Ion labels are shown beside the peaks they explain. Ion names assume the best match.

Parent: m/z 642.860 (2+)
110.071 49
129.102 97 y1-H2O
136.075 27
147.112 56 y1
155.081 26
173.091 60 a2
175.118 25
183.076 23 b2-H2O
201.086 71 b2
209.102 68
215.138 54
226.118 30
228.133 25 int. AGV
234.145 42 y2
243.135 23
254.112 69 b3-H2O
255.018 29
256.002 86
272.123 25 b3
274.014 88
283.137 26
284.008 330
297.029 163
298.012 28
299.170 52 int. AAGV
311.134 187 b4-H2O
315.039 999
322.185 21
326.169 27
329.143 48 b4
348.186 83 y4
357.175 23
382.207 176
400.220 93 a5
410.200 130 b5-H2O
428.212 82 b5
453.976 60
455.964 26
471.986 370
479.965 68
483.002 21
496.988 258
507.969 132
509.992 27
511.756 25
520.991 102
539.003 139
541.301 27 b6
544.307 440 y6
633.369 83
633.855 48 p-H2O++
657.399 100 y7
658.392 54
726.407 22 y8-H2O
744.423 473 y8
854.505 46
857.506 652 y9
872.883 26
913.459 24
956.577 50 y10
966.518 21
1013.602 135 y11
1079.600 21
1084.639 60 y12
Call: Q[+0.9840]AAGVISLPVGGSK
Match confidence: confident
Close rivals: none
Calculated monoisotopic mass: 1283.7085 Da; Share of listed intensity explained: 45%; Source protein: Putative RNA-binding protein 15B (RBM15B, Q8NDT2); Location: 832-845; Measured neutral mass: 1283.705 Da; Order not shown by the fragments: Q1-A2, P9-V10

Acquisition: Origin (species): Homo sapiens. Protease used: trypsin. Fragmented by HCD.